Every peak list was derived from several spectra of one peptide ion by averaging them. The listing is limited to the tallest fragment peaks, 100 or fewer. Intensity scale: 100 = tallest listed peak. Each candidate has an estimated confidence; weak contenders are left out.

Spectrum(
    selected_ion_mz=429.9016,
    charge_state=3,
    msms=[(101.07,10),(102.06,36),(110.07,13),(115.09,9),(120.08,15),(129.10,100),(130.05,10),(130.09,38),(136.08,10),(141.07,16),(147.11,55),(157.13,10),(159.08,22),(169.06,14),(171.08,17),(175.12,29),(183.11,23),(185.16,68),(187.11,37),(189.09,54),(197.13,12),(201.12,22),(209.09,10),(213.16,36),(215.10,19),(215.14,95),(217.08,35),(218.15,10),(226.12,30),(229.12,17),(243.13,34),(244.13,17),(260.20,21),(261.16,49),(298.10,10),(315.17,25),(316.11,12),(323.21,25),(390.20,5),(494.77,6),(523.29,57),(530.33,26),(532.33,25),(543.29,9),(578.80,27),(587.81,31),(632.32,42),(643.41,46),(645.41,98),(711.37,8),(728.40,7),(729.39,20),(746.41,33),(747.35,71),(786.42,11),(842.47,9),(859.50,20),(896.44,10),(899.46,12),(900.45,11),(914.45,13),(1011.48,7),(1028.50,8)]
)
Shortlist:
- IEGEISRIENK, confident, 99%
Calculated monoisotopic mass: 1286.6830 Da
Protein: Valine--tRNA ligase (valS, P07118)
Residues the ladder does not order: S6-I8
Ion assignments:
| m/z | ion |
|---|---|
| 102.06 | immonium E |
| 129.10 | y1-H2O |
| 130.09 | y1-NH3 |
| 147.11 | y1 |
| 215.14 | a2 |
| 243.13 | b2 |
| 244.13 | y2-NH3 |
| 261.16 | y2 |
| 298.10 | int. EGE-H2O |
| 316.11 | int. EGE |
| 390.20 | y3 |
| 494.77 | y8++ |
| 523.29 | y9++ |
| 578.80 | y10-H2O++ |
| 587.81 | y10++ |
| 728.40 | y6-H2O |
| 729.39 | y6-NH3 |
| 746.41 | y6 |
| 842.47 | y7-NH3 |
| 859.50 | y7 |

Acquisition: organism=Escherichia coli. Spectra were acquired by HCD fragmentation.